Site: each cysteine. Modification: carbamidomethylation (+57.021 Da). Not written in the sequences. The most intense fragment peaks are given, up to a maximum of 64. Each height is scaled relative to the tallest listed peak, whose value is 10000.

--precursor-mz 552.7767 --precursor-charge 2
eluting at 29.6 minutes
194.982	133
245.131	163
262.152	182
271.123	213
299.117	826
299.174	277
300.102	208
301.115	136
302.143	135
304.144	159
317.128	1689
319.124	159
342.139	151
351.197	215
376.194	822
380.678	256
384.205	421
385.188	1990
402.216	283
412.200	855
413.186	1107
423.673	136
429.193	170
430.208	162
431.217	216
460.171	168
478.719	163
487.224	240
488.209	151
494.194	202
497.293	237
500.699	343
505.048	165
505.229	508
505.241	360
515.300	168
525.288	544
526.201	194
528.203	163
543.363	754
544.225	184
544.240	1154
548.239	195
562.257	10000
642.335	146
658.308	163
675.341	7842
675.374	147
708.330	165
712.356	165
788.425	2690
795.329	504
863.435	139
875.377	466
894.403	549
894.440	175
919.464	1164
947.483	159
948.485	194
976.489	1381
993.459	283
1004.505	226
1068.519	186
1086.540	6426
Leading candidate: QGMIIGENSR
How sure: 99%
Modifications: none
Formula: C44H77N15O16S
Precursor mass error: -0.4 ppm
Taxon: Caulobacter vibrioides
Residues the ladder does not order: S9-R10
Peak identities: 262.152 [y2] | 376.194 [y3] | 505.241 [y4] | 562.257 [y5] | 675.341 [y6] | 788.425 [y7] | 919.464 [y8] | 976.489 [y9] | 317.128 [b3] | 430.208 [b4] | 487.224 [y4-H2O] | 488.209 [y4-NH3] | 544.240 [y5-H2O] | 658.308 [y6-NH3] | 299.117 [b3-H2O] | 300.102 [b3-NH3] | 412.200 [b4-H2O] | 413.186 [b4-NH3] | 525.288 [b5-H2O] | 402.216 [a4] | 245.131 [internal MI] | 301.115 [internal GEN]

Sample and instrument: Organism: Caulobacter vibrioides NA1000. Sample details: strain: NA1000; material: whole cells. Proteolysis: trypsin. Run on timsTOF Pro.